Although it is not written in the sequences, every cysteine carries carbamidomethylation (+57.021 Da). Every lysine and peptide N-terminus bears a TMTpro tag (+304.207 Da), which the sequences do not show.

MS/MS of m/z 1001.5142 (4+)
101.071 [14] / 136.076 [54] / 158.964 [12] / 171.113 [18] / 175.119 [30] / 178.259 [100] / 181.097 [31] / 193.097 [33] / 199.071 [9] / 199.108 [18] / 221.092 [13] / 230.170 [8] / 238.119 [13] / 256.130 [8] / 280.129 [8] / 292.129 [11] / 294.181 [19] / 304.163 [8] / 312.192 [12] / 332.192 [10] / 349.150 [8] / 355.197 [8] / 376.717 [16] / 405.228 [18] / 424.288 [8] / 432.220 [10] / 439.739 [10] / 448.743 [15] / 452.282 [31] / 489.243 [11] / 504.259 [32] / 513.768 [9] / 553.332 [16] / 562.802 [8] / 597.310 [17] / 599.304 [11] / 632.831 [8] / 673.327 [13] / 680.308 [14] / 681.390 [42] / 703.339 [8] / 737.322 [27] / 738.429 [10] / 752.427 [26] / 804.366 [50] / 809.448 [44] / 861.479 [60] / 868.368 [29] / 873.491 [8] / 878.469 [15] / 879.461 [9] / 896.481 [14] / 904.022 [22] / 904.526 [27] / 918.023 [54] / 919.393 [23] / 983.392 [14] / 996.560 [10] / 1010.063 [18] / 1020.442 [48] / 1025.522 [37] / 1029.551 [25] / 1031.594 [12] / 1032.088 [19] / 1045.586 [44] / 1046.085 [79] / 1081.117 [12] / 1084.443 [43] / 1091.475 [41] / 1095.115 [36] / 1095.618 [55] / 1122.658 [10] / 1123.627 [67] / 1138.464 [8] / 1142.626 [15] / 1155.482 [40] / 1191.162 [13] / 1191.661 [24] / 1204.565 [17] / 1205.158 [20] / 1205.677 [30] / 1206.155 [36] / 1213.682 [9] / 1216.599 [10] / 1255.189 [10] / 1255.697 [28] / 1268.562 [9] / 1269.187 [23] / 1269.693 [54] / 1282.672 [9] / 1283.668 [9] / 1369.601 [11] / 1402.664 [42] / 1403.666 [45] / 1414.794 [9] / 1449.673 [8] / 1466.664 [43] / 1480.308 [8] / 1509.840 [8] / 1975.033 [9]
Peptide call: FTQAGSEVSALLGRIPSAVGYQPTLATDMGTM(ox)QER, almost certain, 98%
Formula: C166[13C]7H281N45[15N]2O57S2
Explained intensity: 70%
Bonds covered: 27 of 34
Order not shown by the fragments: V8-A10, L11-R14, P16-S17, T31-M32
Annotated peaks:
- Imm-Q, 101.071
- Imm-Y, 136.076
- int. LG, 171.113
- y1, 175.119
- int. PT-18, 181.097
- int. GY-28, 193.097
- int. PT, 199.108
- int. GY, 221.092
- int. PSA-18, 238.119
- int. PSA, 256.130
- int. YQ, 292.129
- int. PTL-18, 294.181
- y2, 304.163
- int. PTL, 312.192
- int. GYQ, 349.150
- int. PSAV, 355.197
- a1, 424.288
- y3, 432.220
- b1, 452.282
- b2, 553.332
- int. PTLATD, 599.304
- y6-64, 673.327
- y5, 680.308
- b3, 681.390
- y6, 737.322
- b4, 752.427
- y7-64, 804.366
- b5, 809.448
- b14^2, 861.479
- y7, 868.368
- b6-18, 878.469
- b6-17, 879.461
- b6, 896.481
- b15^2, 918.023
- y8-64, 919.393
- y8, 983.392
- b17^2, 1010.063
- y9-64, 1020.442
- b7, 1025.522
- b18^2, 1045.586
- b18^2 M+1, 1046.085
- y9, 1084.443
- y10-64, 1091.475
- b19^2, 1095.115
- b19^2 M+1, 1095.618
- b20^2, 1123.627
- y10, 1155.482
- y11-64, 1204.565
- b21^2, 1205.158
- y11, 1268.562
- b22^2, 1269.187
- b22^2 M+1, 1269.693
- b10, 1282.672
- b10 M+1, 1283.668
- y12, 1369.601
- y13-64, 1402.664
- y13-64 M+1, 1403.666
- y13, 1466.664

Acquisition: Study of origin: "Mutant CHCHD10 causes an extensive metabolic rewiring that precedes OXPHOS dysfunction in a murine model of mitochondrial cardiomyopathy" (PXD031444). Sample origin: Mus musculus. The sample: material: heart. Peptides were generated by digestion with trypsin. How were the spectra acquired? On Orbitrap Fusion Lumos, using HCD.